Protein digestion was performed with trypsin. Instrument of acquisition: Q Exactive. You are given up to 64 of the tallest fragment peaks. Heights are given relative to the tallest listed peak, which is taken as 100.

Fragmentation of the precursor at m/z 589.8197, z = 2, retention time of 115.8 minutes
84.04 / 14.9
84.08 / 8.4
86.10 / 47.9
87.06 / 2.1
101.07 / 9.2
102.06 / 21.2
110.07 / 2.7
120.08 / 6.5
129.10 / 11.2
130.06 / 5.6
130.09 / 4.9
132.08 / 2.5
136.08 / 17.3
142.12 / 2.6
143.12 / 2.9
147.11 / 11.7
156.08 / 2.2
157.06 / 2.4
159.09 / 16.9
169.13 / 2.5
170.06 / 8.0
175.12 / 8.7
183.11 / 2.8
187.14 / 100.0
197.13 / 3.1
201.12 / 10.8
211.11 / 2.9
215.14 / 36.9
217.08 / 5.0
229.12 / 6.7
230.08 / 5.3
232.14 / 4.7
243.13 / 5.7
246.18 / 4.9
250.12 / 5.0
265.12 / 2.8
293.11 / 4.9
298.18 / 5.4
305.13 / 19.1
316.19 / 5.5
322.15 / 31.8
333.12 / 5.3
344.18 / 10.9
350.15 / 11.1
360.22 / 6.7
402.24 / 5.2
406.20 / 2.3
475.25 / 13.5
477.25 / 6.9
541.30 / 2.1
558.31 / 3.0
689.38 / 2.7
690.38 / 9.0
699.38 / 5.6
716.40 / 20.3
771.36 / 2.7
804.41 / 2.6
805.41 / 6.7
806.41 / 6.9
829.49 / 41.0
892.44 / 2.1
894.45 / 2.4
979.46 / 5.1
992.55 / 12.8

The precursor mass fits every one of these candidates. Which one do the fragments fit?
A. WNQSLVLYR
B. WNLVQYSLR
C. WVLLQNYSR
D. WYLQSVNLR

(D)
b and y ion matches: 2 for A, 3 for B, 2 for C and 6 for D.

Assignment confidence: high
Peaks accounted for: imm. Q-NH3 = 84.04; imm. L/I = 86.10; imm. N = 87.06; imm. Q = 101.07; imm. Y = 136.08; imm. W = 159.09; y1 = 175.12; a2 = 322.15; b2 = 350.15; y3 = 402.24; y6-NH3 = 699.38; y6 = 716.40; y7 = 829.49; y8 = 992.55